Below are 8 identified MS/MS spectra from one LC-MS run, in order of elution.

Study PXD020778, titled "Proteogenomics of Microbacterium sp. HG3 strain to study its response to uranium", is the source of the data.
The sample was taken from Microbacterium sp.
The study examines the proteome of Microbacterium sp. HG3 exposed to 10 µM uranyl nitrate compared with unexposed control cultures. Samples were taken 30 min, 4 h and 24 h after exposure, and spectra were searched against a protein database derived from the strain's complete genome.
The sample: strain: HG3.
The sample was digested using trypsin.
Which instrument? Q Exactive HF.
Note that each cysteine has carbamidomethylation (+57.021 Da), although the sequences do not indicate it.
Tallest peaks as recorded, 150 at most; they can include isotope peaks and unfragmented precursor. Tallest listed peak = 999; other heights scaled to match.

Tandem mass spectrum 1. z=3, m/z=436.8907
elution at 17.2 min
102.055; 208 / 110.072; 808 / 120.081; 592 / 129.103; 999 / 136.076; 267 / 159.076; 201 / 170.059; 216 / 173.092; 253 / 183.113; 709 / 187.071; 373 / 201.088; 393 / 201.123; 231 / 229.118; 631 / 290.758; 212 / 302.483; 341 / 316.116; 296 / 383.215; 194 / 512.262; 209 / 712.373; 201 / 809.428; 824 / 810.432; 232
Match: LDAEAPSIEHAR - 90%
Explained intensity: 46%
Precursor neutral mass: 1307.650 Da
Ions assigned: 809.428: y7, 110.072: immonium H, 229.118: b2, 316.116: internal-DAE, 810.432: y7 M+1, 201.123: a2, 512.262: y4, 102.055: immonium E, 712.373: y6, 383.215: y3

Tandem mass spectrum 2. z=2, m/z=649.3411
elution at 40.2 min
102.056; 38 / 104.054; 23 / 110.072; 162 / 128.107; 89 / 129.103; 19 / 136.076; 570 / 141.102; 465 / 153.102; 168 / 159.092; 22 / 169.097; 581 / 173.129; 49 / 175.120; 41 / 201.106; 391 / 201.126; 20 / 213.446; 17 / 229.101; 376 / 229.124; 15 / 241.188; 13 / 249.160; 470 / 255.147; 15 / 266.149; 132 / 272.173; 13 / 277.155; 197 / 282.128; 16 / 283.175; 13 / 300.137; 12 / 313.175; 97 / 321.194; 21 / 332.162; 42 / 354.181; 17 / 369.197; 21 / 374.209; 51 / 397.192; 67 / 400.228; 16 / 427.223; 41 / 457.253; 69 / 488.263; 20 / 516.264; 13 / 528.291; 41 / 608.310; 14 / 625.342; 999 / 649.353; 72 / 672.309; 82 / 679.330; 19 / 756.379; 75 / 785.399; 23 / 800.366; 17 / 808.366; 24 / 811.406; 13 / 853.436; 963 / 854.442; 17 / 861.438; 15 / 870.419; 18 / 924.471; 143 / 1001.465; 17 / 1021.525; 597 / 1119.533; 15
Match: YLPAPMPAGGAPR - 99%
Explained intensity: 86%
Precursor neutral mass: 1296.668 Da
Ions assigned: 625.342: y7, 853.436: y9, 1021.525: y11, 169.097: internal-PA, 136.076: immonium Y, 249.160: a2, 141.102: internal-PA-28, 201.106: internal-PM-28, 229.101: internal-PM, 277.155: b2, 924.471: y10, 266.149: internal-PAP, 313.175: y7^2+, 756.379: y8, 457.253: y5, 397.192: internal-PAPM, 374.209: b3, 175.120: y1, 528.291: y6, 427.223: y9^2+, 104.054: immonium M, 354.181: internal-PAGGA, 854.442: y9 M+1, 400.228: y4, 255.147: y2-17, 608.310: y7-17, 272.173: y2, 300.137: internal-APM

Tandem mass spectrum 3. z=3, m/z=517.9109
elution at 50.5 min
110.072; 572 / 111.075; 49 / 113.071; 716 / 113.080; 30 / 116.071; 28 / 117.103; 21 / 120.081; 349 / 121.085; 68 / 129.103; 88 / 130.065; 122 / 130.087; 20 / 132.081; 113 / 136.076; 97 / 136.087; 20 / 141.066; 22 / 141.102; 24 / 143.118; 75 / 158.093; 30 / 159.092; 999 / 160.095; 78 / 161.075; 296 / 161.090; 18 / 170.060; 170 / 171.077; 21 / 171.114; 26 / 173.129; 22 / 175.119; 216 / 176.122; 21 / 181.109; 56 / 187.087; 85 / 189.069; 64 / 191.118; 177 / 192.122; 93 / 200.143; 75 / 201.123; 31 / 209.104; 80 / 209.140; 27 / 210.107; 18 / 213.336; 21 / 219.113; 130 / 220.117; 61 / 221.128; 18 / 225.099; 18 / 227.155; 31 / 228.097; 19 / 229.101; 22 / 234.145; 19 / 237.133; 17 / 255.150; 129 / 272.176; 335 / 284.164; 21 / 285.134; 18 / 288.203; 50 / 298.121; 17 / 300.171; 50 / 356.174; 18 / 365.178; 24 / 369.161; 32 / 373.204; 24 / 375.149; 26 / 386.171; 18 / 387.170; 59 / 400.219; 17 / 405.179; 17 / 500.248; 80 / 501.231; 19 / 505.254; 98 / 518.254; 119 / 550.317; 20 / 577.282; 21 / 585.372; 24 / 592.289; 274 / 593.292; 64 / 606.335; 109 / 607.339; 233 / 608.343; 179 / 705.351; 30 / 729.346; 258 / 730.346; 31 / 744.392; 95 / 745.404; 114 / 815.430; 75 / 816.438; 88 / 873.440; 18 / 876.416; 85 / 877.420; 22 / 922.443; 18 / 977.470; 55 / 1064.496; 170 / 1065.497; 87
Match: GMWISTFHSACVR - 99%
Explained intensity: 51%
Precursor neutral mass: 1550.711 Da
Ions assigned: 159.092: immonium W, 110.072: immonium H, 120.081: immonium F, 272.176: internal-WI-28, 161.075: a2, 592.289: y5, 729.346: y6, 175.119: y1, 1064.496: y9, 505.254: y4, 1065.497: y9 M+1, 876.416: y7, 160.095: immonium W M+1, 121.085: immonium F M+1, 189.069: b2, 593.292: y5 M+1, 977.470: y8, 300.171: internal-WI, 111.075: immonium H M+1, 730.346: y6 M+1, 201.123: internal-IS, 158.093: y1-17, 375.149: b3, 365.178: y6^2+, 173.129: internal-IS-28, 877.420: y7 M+1, 176.122: y1 M+1, 285.134: internal-FH, 356.174: y6-18^2+, 225.099: internal-HS

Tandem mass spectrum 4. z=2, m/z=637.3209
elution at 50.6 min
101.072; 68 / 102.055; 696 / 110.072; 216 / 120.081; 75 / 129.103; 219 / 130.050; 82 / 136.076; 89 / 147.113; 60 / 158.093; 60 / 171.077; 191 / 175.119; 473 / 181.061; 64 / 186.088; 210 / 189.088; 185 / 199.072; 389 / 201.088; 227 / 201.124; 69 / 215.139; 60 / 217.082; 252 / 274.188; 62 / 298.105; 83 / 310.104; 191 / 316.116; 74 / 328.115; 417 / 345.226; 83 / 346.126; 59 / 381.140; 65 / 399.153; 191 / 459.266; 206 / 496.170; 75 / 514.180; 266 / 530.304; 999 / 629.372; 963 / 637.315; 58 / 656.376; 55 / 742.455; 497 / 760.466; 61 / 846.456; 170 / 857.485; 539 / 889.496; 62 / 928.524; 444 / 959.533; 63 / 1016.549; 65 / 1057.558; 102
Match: ESEADLVANAVR - 99%
Explained intensity: 78%
Precursor neutral mass: 1272.627 Da
Ions assigned: 530.304: y5, 629.372: y6, 102.055: a1, 857.485: y8, 742.455: y7, 175.119: y1, 928.524: y9, 328.115: b3-18, 199.072: b2-18, 514.180: b5-18, 217.082: b2, 201.088: internal-EA, 186.088: internal-AN, 459.266: y4, 399.153: b4-18, 189.088: a2, 1057.558: y10, 345.226: y3, 298.105: internal-EAD-18, 316.116: internal-EAD, 274.188: y2, 158.093: y1-17, 346.126: b3

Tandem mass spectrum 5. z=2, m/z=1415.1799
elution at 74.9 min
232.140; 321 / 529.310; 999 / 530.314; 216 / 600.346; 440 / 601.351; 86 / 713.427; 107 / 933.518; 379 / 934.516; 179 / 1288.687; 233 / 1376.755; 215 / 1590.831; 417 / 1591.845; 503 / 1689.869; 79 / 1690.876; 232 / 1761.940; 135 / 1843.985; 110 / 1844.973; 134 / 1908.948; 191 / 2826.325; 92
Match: AAYDDADTVM[Oxidation]AVNTSGGQIGYLAPTVGR - 90%
Explained intensity: 78%
Precursor neutral mass: 2828.345 Da
Ions assigned: 529.310: y5, 1591.845: y16 M+1, 600.346: y6, 1590.831: y16, 933.518: y9, 232.140: y2, 1288.687: y13, 530.314: y5 M+1, 934.516: y9 M+1, 713.427: y7, 601.351: y6 M+1, 1689.869: y17

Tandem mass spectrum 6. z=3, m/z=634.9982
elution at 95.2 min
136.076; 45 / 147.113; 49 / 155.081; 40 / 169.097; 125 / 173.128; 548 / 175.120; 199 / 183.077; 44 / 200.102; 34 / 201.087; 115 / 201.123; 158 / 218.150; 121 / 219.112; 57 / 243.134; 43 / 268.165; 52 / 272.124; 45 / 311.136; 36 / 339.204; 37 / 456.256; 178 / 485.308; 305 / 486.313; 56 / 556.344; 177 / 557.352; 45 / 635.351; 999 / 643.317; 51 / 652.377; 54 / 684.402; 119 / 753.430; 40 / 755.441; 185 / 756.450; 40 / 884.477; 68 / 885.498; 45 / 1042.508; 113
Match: SLFAEAESALEAQAPAVAK - 90%
Explained intensity: 57%
Precursor neutral mass: 1901.973 Da
Ions assigned: 173.128: a2, 485.308: y5, 755.441: y8, 556.344: y6, 201.123: b2, 169.097: internal-AP, 218.150: y2, 684.402: y7, 201.087: internal-AE, 884.477: y9, 219.112: internal-FA, 486.313: y5 M+1, 268.165: internal-PAV, 147.113: y1, 557.352: y6 M+1, 272.124: internal-AEA, 183.077: internal-AE-18, 243.134: internal-LE, 756.450: y8 M+1, 339.204: internal-APAV, 200.102: internal-AQ

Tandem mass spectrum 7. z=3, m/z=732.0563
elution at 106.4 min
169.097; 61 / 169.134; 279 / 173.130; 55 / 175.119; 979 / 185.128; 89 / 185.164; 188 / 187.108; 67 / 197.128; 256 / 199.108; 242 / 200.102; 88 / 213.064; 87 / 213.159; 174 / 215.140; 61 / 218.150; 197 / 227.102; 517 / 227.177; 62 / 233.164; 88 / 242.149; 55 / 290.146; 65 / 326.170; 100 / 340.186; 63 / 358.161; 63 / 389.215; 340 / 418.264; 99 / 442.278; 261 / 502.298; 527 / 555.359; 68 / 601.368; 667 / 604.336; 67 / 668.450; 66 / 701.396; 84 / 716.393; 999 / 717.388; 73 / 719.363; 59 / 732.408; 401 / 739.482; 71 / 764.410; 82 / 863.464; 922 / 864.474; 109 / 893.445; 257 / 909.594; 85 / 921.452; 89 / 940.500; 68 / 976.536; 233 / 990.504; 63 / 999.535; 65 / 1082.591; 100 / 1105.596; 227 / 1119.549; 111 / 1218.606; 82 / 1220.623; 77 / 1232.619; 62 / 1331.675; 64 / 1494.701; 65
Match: VPELHRELDELFDVLVDR - 99%
Explained intensity: 69%
Precursor neutral mass: 2193.147 Da
Ions assigned: 716.393: y6, 175.119: y1, 863.464: y7, 601.368: y5, 502.298: y4, 227.102: internal-PE, 389.215: y3, 169.134: a2, 197.128: b2, 199.108: internal-PE-28, 976.536: y8, 1105.596: y9, 185.164: internal-VL-28, 213.159: internal-VL, 864.474: y7 M+1, 326.170: b3, 1218.606: b10, 1220.623: y10, 290.146: y2, 340.186: internal-PEL, 990.504: y16-18^2+, 358.161: internal-ELD

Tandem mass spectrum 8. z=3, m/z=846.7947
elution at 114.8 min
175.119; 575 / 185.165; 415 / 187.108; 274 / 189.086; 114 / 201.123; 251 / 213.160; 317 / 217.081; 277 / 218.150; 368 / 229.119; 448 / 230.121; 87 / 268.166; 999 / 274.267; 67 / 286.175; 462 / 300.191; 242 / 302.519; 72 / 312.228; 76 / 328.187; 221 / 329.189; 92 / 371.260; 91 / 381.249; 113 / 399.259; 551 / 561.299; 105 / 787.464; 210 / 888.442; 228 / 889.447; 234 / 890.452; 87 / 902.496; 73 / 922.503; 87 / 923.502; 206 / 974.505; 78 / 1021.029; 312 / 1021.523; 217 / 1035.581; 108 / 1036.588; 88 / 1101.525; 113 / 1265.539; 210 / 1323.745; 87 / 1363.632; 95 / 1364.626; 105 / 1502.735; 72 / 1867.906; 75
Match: VSVIVPVWRPGPSFDDLIASLDR - 90%
Explained intensity: 65%
Precursor neutral mass: 2537.362 Da
Ions assigned: 268.166: b3-18, 175.119: y1, 399.259: b4, 286.175: b3, 229.119: internal-DL, 185.165: internal-VI-28, 213.160: internal-VI, 1021.029: y18^2+, 187.108: b2, 201.123: internal-SL, 300.191: internal-SVI, 1021.523: y18^2+ M+1, 787.464: y7, 381.249: b4-18, 561.299: y5, 230.121: internal-DL M+1, 312.228: internal-VIV, 902.496: y8, 1502.735: y14